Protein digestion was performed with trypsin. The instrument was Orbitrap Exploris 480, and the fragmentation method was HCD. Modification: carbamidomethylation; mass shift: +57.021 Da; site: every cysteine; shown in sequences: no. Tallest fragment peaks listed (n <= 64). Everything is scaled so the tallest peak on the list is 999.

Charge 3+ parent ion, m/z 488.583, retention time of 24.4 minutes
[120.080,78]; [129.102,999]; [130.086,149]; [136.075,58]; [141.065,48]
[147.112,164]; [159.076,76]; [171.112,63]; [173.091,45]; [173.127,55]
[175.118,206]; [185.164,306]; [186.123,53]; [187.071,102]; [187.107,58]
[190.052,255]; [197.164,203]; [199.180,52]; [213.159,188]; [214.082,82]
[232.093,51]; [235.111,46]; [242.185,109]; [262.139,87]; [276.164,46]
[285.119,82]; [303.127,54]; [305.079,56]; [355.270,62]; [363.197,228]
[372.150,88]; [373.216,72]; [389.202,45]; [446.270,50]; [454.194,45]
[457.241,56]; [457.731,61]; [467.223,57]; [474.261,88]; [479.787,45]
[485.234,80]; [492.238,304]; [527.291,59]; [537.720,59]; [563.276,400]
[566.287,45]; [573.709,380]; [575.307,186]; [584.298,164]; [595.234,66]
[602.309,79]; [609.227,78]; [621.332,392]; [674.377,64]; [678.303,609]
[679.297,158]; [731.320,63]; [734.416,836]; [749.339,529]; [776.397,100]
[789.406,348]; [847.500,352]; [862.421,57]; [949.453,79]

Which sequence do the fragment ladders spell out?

For precursor m/z 488.583 and charge 3+: neutral mass 1462.727 Da.

Starting from water plus a proton (19.018), the y series reads from the C-terminus:
y1 175.118: +156.100 = R
y2 276.164: +101.046 = T
y3 363.197: +87.033 = S
y4 492.238: +129.041 = E
y5 563.276: +71.038 = A
y6 678.303: +115.027 = D
y7 749.339: +71.036 = A
y8 862.421: +113.082 = L/I
y9 949.453: +87.032 = S
From the last y ion up to MH+: 514.28 = a stretch of undetermined residues

b series from the N-terminal end, starting value H+ (1.007):
b2 213.159: +212.152 = a gap that could be L/I + V
b? 602.309: +389.150 = a stretch of undetermined residues

The complement of y 949.453 lies 302.13 from b 213.159: a stretch of undetermined residues

These singly charged ions give only part of the sequence: [212.152 Da][302.13 Da]SLADAESTR. Any L could be I.

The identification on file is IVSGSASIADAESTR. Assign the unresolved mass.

- IV: calculated 212.152, observed 212.152
- SGSA: calculated 302.123, observed 302.13
Peptide mass: 1462.726 Da (calculated).

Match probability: 0.99
Peaks accounted for: 175.118 y1, 276.164 y2, 363.197 y3, 492.238 y4, 563.276 y5, 678.303 y6, 749.339 y7, 862.421 y8, 949.453 y9, 213.159 b2, 602.309 b7, 731.320 y7-H2O, 584.298 b7-H2O, 185.164 a2, 214.082 internal SGS-H2O, 232.093 internal SGS, 303.127 internal SGSA